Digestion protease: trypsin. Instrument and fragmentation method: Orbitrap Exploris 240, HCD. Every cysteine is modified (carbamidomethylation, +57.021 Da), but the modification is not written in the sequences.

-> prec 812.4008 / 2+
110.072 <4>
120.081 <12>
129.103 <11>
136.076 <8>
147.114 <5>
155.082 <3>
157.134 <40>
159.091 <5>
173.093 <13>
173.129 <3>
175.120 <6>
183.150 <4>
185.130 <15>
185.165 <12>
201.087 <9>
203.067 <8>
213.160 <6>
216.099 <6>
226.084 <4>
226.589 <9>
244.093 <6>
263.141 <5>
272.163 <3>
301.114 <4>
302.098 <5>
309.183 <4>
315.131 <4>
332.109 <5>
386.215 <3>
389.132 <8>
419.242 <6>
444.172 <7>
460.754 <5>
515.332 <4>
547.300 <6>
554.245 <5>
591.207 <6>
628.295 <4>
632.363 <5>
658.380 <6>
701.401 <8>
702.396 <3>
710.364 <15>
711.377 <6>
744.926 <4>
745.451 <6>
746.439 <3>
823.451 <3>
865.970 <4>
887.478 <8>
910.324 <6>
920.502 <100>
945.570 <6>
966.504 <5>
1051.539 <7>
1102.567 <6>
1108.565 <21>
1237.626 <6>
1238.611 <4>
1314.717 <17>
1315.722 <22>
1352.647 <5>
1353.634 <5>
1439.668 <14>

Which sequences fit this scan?
AISDEGMPIYQRPF
Probability: 99%
Alternative assignments: nothing close

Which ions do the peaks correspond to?
263.141  y2
419.242  y3
547.300  y4
710.364  y5
823.451  y6
920.502  y7
460.754  y7^2+
1051.539  y8
1108.565  y9
1237.626  y10
1352.647  y11
1439.668  y12
185.130  b2
272.163  b3
157.134  a2
203.067  internal SD
302.098  internal DEG
332.109  internal SDE
389.132  internal SDEG
120.081  imm F
136.076  imm Y